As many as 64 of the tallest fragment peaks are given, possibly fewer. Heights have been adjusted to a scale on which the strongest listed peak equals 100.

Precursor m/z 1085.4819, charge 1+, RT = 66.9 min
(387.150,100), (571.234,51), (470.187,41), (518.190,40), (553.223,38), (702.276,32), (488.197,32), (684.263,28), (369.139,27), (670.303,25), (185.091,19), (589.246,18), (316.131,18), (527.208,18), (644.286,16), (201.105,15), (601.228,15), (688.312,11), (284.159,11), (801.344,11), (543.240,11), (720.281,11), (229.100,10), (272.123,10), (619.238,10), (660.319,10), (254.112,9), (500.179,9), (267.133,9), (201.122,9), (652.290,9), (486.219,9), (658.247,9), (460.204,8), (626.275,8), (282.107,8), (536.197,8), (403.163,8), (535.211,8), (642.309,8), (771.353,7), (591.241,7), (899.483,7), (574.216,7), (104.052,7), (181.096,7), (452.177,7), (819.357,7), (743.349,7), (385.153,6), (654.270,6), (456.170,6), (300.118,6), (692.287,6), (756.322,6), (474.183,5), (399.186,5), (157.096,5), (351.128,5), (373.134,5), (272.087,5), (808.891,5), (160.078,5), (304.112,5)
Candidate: MPSSDTTVTF
Est. probability: 0.99
Molecular formula: C46H72N10O18S
Calculated monoisotopic mass: 1084.4747 Da
Observed mass: 1084.475 Da
Peak assignments:
104.052	immonium M
201.105	a2+
229.100	b2+
254.112	internal-PSS-H2O
267.133	y2+
272.123	internal-PSS
304.112	internal-SDT
316.131	b3+
387.150	internal-PSSD
403.163	b4+
488.197	internal-PSSDT
500.179	b5-H2O+
518.190	b5+
589.246	internal-PSSDTT
591.241	a6+
601.228	b6-H2O+
619.238	b6+
692.287	a7+
702.276	b7-H2O+
720.281	b7+
801.344	b8-H2O+
819.357	b8+

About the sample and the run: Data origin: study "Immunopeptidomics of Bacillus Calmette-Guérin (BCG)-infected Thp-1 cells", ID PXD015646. Digestion protocol: none (no protease). The mass spectrometer used for acquisition was Orbitrap Fusion Lumos.